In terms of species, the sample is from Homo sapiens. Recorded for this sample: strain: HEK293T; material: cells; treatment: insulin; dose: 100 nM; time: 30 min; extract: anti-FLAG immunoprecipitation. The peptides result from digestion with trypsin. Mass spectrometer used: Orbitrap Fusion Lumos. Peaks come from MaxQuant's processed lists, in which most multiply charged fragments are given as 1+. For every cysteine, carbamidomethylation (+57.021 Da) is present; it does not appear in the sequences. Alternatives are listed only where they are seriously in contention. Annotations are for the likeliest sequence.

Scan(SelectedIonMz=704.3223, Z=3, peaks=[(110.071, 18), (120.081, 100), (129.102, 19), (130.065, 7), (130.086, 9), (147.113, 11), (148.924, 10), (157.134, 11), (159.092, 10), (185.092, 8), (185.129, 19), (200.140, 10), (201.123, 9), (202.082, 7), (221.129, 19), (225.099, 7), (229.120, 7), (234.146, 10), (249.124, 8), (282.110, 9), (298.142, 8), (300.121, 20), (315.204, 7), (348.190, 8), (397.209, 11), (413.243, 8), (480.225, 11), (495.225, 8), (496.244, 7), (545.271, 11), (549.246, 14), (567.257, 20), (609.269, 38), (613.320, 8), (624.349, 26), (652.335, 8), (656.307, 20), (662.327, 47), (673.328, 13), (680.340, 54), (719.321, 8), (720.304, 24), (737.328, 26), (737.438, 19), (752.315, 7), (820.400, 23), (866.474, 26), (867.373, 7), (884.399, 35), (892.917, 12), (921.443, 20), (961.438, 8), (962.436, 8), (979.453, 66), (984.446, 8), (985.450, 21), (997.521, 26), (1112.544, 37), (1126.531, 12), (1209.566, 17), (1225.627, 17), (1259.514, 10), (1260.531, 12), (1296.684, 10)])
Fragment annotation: 147.11 y1; 234.15 y2; 348.19 y3; 495.23 y4; 609.27 y5; 737.33 y6; 884.40 y7; 985.45 y8; 229.12 b2; 480.23 b4; 567.26 b5; 680.34 b6; 979.45 b9; 1126.53 b10; 129.10 y1-H2O; 130.09 y1-NH3; 545.27 y5-CH4SO; 673.33 y6-CH4SO; 719.32 y6-H2O; 720.30 y6-NH3; 820.40 y7-CH4SO; 867.37 y7-NH3; 921.44 y8-CH4SO; 549.25 b5-H2O; 662.33 b6-H2O; 961.44 b9-H2O; 962.44 b9-NH3; 1209.57 b11-H2O; 201.12 a2; 185.09 PS internal; 202.08 NS internal; 221.13 FT-CO internal; 225.10 HS internal; 249.12 FT internal; 282.11 PSD-H2O internal; 300.12 PSD internal; 110.07 imm. H; 120.08 imm. F
Peptide call: N[Deamidated]LNHSLPSDFTFQNM[Oxidation]NSK - high, 98%
Modified residues: deamidation on N1 and oxidation on M15 | Molecular formula: C90H135N25O32S | Calculated mass: 2109.9426 Da | Error: +1.2 ppm | Bonds covered: 13 of 17 | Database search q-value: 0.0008 | Protein's organism: Homo sapiens | Order not fixed by the main ion series: N1-L2, N3-H4, P7-D9